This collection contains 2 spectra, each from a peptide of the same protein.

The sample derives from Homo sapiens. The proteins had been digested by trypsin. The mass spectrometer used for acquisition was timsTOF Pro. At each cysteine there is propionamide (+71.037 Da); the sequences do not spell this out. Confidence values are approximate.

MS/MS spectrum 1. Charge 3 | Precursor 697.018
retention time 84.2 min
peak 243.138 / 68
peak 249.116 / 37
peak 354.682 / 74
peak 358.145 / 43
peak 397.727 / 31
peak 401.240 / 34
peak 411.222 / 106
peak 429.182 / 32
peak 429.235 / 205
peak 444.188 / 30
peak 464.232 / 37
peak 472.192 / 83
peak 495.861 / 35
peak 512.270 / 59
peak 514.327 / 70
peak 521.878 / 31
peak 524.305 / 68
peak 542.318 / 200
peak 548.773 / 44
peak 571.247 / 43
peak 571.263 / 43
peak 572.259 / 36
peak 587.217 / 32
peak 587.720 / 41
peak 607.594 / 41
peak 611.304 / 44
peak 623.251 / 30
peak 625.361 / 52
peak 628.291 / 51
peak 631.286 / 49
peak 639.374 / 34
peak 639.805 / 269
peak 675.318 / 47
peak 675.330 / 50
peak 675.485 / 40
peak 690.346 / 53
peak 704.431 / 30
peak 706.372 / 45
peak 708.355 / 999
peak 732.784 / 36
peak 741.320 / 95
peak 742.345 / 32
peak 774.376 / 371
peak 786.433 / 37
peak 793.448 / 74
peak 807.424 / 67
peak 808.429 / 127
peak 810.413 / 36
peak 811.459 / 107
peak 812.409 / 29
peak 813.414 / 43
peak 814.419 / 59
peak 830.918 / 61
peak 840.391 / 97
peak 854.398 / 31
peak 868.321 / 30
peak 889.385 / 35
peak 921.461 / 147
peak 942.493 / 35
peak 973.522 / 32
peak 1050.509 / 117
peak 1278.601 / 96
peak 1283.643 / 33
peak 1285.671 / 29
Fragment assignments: 464.232 (y4) | 611.304 (y5 +F) | 708.355 (y6 +P) | 354.682 (y6^2) | 807.424 (y7 +V) | 921.461 (y8 +N) | 1050.509 (y9 +E) | 1278.601 (y11 +PM) | 639.805 (y11^2) | 675.330 (y12^2 +A) | 774.376 (y14^2 +PT) | 830.918 (y15^2 +I) | 429.235 (b4) | 542.318 (b5 +I) | 639.374 (b6 +P) | 811.459 (b8 +TA) | 690.346 (y6-H2O) | 631.286 (y11-NH3^2) | 411.222 (b4-H2O) | 524.305 (b5-H2O) | 793.448 (b8-H2O) | 401.240 (a4) | 514.327 (a5) | 358.145 (int. PME) | 429.182 (int. APME)
Candidate: SVIEIPTAPMENVPFTESK
Certainty: 99%

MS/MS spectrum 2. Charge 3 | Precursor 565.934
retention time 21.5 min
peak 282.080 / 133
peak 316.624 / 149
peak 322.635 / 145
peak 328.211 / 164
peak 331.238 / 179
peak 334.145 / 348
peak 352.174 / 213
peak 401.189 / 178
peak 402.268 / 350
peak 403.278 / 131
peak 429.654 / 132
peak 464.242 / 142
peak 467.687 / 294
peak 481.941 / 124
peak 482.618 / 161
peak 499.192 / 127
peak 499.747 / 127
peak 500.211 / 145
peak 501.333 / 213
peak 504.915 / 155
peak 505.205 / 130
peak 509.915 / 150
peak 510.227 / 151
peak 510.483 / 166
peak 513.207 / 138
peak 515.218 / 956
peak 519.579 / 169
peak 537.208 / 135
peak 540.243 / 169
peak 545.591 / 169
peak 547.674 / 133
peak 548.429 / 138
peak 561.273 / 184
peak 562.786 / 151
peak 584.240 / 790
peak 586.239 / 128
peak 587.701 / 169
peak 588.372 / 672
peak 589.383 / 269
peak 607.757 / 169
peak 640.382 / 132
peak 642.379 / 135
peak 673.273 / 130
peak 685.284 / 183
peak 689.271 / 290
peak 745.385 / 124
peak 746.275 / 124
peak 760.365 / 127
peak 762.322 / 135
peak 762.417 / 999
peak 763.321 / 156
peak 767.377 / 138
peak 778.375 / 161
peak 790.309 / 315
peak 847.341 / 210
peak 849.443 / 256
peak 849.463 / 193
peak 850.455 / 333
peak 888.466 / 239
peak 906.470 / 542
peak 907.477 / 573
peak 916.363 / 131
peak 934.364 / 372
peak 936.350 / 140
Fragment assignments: 331.238 (y3 +LAK) | 402.268 (y4 +A) | 501.333 (y5 +V) | 588.372 (y6 +S) | 762.417 (y7 +C) | 849.443 (y8 +S) | 906.470 (y9 +G) | 515.218 (b4) | 689.271 (b5 +C) | 790.309 (b6 +T) | 847.341 (b7 +G) | 934.364 (b8 +S) | 467.687 (b8^2) | 745.385 (y7-NH3) | 888.466 (y9-H2O) | 916.363 (b8-H2O) | 762.322 (a6) | 907.477 (y9+i)
Candidate: RQDDCTGSCSVALAK
Certainty: 99%

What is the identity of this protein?
Ankyrin-2 (ANK2, Q01484).